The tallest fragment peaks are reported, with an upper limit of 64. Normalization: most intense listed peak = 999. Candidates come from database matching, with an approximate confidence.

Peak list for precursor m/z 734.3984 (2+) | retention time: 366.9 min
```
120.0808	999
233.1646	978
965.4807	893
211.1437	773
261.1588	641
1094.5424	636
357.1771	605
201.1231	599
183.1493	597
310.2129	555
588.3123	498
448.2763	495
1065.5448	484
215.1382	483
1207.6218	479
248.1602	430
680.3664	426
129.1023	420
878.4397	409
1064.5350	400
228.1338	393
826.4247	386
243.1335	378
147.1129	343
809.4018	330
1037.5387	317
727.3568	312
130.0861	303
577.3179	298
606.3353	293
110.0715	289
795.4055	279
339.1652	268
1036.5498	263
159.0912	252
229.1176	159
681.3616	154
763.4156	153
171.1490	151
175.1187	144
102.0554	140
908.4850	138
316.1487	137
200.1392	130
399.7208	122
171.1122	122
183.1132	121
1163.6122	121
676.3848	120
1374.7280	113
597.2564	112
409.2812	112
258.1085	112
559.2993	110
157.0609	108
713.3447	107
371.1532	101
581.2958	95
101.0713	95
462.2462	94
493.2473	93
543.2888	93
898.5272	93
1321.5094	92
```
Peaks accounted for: E immonium 102.0554; F immonium 120.0808; y1 175.1187; a2 233.1646; b2 261.1588; y5-NH3 606.3353; y6 680.3664; y7 795.4055; y8 908.4850; y9 1037.5387; y10 1094.5424; y11 1207.6218
Rank 1: FIIGELDGFTSIR
Estimated confidence: high, 99%
Other candidates: -
PTMs: none | Intensity explained: 27% | Cleavages seen: 7 of 12 | Source protein: Luciferin 4-monooxygenase (TRIADDRAFT_56240, B3RXK3) | Protein positions: 137-149 | Neutral mass: 1466.782 Da | Order taken from the database: F1-I2, G8-I12
Apparently also in the isolation window: IENIQEVPLVVSDSVESITK (3+, m/z 733.73): y1 147.1129; b2 243.1335; y2 248.1602; b3 357.1771; y4 448.2763; y5 577.3179; y6 676.3848; b6 727.3568; y7 763.4156; b7 826.4247; y8 878.4397; y9 965.4807; y11 1163.6122

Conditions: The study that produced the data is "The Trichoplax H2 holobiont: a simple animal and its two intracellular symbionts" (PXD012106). The sample analysed here came from Trichoplax sp. H2. The sample: material: whole animals. Proteins were cut into peptides with trypsin. Mass spectrometer: Q Exactive. Fragmentation method: HCD.